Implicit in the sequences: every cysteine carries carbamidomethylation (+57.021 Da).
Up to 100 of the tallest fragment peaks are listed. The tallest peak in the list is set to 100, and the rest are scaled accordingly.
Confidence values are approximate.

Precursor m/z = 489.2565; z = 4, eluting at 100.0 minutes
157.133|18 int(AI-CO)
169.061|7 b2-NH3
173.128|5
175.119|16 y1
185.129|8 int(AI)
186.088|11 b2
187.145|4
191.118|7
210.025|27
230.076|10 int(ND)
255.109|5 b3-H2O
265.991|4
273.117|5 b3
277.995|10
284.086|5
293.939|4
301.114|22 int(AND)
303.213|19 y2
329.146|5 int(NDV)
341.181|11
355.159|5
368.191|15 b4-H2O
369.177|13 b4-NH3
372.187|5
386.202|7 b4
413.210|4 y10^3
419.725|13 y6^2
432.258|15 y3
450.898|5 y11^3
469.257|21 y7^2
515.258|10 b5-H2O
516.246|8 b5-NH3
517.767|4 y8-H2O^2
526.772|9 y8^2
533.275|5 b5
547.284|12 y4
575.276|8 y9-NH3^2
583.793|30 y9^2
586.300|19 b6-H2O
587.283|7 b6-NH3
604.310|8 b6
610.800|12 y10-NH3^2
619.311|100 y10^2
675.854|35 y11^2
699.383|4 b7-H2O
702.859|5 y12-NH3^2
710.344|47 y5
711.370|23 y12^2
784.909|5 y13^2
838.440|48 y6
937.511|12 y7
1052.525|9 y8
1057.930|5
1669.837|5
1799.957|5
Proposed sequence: QGSLFAIANDVKYDEKR
Confidence: 99%
Also possible: none
Modified residues: none
Chemical formula: C86H136N24O28
Precursor mass error: +0.7 ppm
Share of listed intensity explained: 86%
Bonds covered: 15 of 16
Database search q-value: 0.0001
Neutral mass: 1952.997 Da

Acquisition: Organisms in this study: Leishmania tarentolae and Trypanosoma cruzi cruzi. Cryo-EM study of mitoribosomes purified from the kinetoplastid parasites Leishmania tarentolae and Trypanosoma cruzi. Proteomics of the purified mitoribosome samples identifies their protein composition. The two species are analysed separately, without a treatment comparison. The digest was prepared with trypsin. Acquisition was done on Q Exactive.